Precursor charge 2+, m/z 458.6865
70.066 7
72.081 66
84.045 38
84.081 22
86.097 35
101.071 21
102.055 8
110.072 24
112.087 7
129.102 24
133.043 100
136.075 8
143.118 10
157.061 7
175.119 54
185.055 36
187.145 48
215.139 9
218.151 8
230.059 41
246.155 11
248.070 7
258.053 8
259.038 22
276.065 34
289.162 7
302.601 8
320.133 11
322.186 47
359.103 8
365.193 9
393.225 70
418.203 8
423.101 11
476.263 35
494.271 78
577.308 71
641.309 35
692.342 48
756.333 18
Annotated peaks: y1 +R (175.12), y2 +F (322.19), y3 +A (393.23), y4 +T (494.27), y5 +M(ox) (641.31), y6 +D (756.33), b2 +C(cam)D (276.07), b3 +M(ox) (423.10), y4-H2O (476.26), y5-CH4SO (577.31), b2-H2O (258.05), b3-CH4SO (359.10), a1 (133.04), a2 (248.07), imm(R-NH3) (112.09)
Proposed sequence: C(cam)DM(ox)TAFR
Reliability: 99%
Runners-up: n/a
PTMs: carbamidomethylation on C1 and oxidation on M3 | Formula: C36H57N11O13S2 | Share of listed intensity explained: 52% | Bond coverage: 6 of 6 | Residues whose order the peaks leave open: none

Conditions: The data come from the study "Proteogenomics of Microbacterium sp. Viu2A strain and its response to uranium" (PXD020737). Species of origin: Microbacterium sp. Protease used: trypsin. Spectrometer: Q Exactive HF.